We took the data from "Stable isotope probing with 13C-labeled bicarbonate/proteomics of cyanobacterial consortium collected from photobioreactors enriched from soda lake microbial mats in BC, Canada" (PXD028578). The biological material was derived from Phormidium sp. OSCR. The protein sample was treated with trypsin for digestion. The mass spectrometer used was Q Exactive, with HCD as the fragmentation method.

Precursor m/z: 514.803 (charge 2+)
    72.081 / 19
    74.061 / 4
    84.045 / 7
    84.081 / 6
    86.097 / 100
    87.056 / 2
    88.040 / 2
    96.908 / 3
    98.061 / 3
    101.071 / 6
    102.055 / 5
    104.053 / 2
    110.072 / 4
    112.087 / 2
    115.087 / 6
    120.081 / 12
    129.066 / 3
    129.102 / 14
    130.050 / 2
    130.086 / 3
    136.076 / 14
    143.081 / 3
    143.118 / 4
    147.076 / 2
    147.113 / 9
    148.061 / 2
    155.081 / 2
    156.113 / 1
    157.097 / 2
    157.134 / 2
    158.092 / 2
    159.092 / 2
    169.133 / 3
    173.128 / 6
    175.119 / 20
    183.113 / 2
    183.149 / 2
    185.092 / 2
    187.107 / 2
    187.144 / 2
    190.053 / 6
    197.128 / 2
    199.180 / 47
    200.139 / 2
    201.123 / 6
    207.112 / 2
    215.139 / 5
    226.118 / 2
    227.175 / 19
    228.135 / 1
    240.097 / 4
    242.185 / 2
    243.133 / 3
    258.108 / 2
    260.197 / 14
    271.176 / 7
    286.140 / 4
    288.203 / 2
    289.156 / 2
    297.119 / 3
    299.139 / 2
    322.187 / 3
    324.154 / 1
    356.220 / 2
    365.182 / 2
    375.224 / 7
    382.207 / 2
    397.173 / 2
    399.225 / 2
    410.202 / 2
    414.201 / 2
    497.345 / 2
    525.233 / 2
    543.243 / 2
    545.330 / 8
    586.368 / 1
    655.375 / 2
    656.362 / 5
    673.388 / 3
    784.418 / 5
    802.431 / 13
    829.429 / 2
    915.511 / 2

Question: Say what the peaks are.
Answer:
| m/z | ion |
|---|---|
| 147.113 | y1 +K |
| 260.197 | y2 +L |
| 375.224 | y3 +D |
| 545.330 | y5 +GI |
| 673.388 | y6 +Q |
| 802.431 | y7 +E |
| 915.511 | y8 +L |
| 227.175 | b2 +LL |
| 356.220 | b3 +E |
| 129.102 | y1-H2O |
| 130.086 | y1-NH3 |
| 242.185 | y2-H2O |
| 655.375 | y6-H2O |
| 656.362 | y6-NH3 |
| 784.418 | y7-H2O |
| 199.180 | a2 |
| 215.139 | internal LE-CO |
| 240.097 | internal EQ-H2O |
| 243.133 | internal LE |
| 258.108 | internal EQ |
| 286.140 | internal GID |
| 399.225 | internal GIDL |
| 414.201 | internal QGID |
| 84.045 | immonium E-H2O |
| 84.081 | immonium K-NH3 |
| 86.097 | immonium L/I |
| 88.040 | immonium D |
| 101.071 | immonium Q |
| 102.055 | immonium E |

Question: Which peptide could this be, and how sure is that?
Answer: {"LLEQGIDLK": "confident"}

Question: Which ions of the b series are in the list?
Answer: b2 and b3.

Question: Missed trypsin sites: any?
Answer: There are none.